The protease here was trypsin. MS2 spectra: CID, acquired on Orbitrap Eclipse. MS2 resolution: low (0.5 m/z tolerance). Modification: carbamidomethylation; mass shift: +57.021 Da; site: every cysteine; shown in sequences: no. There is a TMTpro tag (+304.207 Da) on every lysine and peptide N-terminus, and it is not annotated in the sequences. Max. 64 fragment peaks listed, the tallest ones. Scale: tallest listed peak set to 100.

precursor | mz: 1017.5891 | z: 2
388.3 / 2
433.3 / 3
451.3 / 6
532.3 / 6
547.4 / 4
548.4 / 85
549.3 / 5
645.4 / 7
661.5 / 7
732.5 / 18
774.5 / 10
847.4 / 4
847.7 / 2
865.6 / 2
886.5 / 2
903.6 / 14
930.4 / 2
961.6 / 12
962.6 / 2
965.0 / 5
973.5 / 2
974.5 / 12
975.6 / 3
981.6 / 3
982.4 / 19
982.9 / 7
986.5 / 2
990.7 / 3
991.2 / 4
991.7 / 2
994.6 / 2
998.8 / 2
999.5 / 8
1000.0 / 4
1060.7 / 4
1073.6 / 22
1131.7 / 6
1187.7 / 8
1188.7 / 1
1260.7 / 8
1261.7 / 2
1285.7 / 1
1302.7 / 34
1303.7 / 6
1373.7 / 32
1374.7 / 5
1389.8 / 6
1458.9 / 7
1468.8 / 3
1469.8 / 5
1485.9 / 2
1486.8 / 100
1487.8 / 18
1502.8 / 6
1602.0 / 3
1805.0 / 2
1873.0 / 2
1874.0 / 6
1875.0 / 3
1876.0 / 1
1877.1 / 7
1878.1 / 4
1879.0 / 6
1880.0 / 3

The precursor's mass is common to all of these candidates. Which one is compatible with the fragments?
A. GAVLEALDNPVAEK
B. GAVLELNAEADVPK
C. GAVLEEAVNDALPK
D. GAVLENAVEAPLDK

Candidate C. Matched ions (b and y): 13 for A, 12 for B, 23 for C and 12 for D.

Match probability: 99%
Fragment matches: {"b(2)": 433.3, "y(1)": 451.3, "b(3)": 532.3, "y(2)": 548.4, "y(2) iso1": 549.3, "b(4)": 645.4, "y(3)": 661.5, "y(4)": 732.5, "b(5)": 774.5, "y(5)": 847.4, "b(6)": 903.6, "y(6)": 961.6, "y(6) iso1": 962.6, "b(7)": 974.5, "b(7) iso1": 975.6, "y(7)": 1060.7, "b(8)": 1073.6, "y(8)": 1131.7, "b(9)": 1187.7, "b(9) iso1": 1188.7, "y(9)": 1260.7, "y(9) iso1": 1261.7, "b(10)-17": 1285.7, "b(10)": 1302.7, "b(10) iso1": 1303.7, "b(11)": 1373.7, "b(11) iso1": 1374.7, "y(10)": 1389.8, "a(12)": 1458.9, "b(12)-18": 1468.8, "b(12)-17": 1469.8, "y(11)-17": 1485.9, "b(12)": 1486.8, "b(12) iso1": 1487.8, "y(11)": 1502.8, "y(12)": 1602.0}